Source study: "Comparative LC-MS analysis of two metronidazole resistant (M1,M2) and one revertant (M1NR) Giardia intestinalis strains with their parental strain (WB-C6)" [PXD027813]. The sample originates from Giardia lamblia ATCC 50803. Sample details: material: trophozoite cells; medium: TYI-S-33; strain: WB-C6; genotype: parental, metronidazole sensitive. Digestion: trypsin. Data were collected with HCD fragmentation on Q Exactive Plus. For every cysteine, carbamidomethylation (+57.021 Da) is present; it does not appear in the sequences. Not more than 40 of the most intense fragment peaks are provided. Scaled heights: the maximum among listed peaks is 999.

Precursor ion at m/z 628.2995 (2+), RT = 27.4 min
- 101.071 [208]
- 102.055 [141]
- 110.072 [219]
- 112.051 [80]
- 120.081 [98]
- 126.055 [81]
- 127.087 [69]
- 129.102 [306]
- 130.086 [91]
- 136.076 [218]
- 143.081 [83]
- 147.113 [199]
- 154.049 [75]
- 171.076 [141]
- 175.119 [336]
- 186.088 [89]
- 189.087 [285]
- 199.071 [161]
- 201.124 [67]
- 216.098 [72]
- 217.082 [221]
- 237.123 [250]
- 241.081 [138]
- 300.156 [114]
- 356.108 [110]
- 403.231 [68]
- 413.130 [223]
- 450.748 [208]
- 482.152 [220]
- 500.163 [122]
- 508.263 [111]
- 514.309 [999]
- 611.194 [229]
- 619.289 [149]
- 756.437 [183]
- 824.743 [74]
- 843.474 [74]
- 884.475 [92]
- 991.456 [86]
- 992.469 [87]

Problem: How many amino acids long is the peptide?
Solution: The peptide has 11 residues.

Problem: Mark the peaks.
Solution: 101.07 is immonium Q, 102.06 is immonium E, 175.12 is y1+, 189.09 is internal-SE-CO, 199.07 is internal-SE-H2O, 217.08 is internal-SE, 241.08 is b2+, 356.11 is b3+, 413.13 is b4+, 450.75 is y8++, 482.15 is b5-H2O+, 500.16 is b5+, 508.26 is y9++, 514.31 is y4+, 611.19 is b6-H2O+, 619.29 is parent-H2O++, 756.44 is y6+, 843.47 is y7+

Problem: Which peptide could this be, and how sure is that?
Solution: [Gln->pyro-Glu]-QEDGSELPNKR - confident

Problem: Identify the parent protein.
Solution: asparagine--tRNA ligase (GL50803_0014375, A8BTB7, Giardia intestinalis), residues 42 to 52.

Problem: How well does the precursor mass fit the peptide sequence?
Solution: The calculated m/z is 628.2993, so the error is +0.3 ppm.

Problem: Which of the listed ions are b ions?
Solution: b2, b3, b4 and b5.